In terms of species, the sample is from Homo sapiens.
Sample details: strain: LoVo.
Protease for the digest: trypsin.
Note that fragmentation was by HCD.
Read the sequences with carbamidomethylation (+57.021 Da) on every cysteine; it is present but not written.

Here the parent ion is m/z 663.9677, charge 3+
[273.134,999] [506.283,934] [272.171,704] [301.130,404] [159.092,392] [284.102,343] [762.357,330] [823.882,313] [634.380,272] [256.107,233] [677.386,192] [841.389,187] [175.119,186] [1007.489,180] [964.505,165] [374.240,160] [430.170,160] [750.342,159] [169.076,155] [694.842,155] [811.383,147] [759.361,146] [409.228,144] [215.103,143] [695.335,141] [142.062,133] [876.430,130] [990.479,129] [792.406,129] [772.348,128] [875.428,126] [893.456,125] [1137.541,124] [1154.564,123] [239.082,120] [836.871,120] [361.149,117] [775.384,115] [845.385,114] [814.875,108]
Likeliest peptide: NWEEGGYFNTDK[Carbamyl]PHPR (confident, 98%)
Mods: carbamylation on K12
Calculated monoisotopic mass: 1988.8765 Da
Precursor mass error: +2.4 ppm
Matched intensity: 64%
Protein: Fatty acid CoA ligase Acsl3 (ACSL3, O95573)
Precursor neutral mass: 1988.881 Da
Fragment annotation: imm. W 159.092, y1 175.119, y2 272.171, a2 273.134, b2-NH3 284.102, b2 301.130, y3 409.228, b3 430.170, y4 506.283, y5 677.386, y13-NH3 2+ 772.348, y6-NH3 775.384, y6 792.406, y14-NH3 2+ 836.871, y14 2+ 845.385, y7-NH3 876.430, y7 893.456, y8-NH3 990.479, y8 1007.489, y9-NH3 1137.541, y9 1154.564